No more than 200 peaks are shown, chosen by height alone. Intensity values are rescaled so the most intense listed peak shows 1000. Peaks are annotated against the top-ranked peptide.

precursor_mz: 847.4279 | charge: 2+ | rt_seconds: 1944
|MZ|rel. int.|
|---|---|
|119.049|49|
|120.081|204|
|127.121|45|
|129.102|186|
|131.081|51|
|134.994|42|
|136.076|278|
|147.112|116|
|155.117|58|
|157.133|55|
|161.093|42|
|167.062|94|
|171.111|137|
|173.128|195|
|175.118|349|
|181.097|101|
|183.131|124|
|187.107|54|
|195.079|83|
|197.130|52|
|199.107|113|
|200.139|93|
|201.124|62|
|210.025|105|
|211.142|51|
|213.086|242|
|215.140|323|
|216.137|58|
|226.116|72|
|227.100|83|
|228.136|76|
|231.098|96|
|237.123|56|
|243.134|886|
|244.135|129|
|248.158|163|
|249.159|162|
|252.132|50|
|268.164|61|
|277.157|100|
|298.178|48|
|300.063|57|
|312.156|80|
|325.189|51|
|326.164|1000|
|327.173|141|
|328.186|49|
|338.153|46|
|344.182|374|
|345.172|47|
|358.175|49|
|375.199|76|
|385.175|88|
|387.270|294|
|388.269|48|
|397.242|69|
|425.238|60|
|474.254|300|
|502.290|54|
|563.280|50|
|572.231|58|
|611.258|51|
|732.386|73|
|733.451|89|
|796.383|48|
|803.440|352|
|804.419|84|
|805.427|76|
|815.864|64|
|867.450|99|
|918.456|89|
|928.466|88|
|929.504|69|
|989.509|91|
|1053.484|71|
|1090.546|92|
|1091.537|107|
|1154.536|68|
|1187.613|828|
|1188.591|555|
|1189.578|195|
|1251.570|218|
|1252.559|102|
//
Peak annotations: 175.118 = y1 +R; 387.270 = y3 +LV; 502.290 = y4 +D; 796.383 = y6 +FM(ox); 867.450 = y7 +A; 1053.484 = y9 +AD; 1154.536 = y10 +T; 243.134 = b2 +IE; 344.182 = b3 +T; 803.440 = y7-CH4SO; 1090.546 = y10-CH4SO; 326.164 = b3-H2O; 425.238 = b4-H2O; 215.140 = a2; 328.186 = DLV internal; 120.081 = imm(F); 244.135 = b2 13C
First choice: IETVPTADAFM(ox)DLVR
Est. probability: 0.99
Next best: n/a
PTMs: oxidation on M11
Elemental formula: C74H120N18O25S
Precursor mass error: +1.2 ppm
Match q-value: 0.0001
Protein match: Excitatory amino acid transporter 4 (Slc1a6, O35544)
Position in protein: 166-180
Neutral mass: 1692.841 Da

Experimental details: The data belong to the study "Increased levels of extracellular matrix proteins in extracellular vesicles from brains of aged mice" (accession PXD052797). Sample: Mus musculus. Sample conditions: strain: C57BL/6J; material: brain extracellular vesicles. The digesting enzyme was trypsin. The instrument used was Q Exactive HF.